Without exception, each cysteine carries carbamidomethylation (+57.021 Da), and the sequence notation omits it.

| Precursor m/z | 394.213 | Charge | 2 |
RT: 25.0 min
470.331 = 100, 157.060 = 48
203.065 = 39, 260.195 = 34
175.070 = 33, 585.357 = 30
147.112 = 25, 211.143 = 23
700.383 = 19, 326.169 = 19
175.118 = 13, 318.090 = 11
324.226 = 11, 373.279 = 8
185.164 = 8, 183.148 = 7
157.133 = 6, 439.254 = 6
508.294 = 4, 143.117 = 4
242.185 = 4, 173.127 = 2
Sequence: SDDPLLK
Chance of being right: 0.98
Next best: n/a
Modifications: none | Formula: C34H58N8O13 | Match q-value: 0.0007
Ions assigned:
147.112 → y1
260.195 → y2
373.279 → y3
470.331 → y4
585.357 → y5
700.383 → y6
203.065 → b2
318.090 → b3
242.185 → y2-18
175.070 → a2
183.148 → int(PL-28)
211.143 → int(PL)
324.226 → int(PLL)
326.169 → int(DPL)
439.254 → int(DPLL)

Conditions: Proteolysis was carried out with trypsin. Recorded on Q Exactive.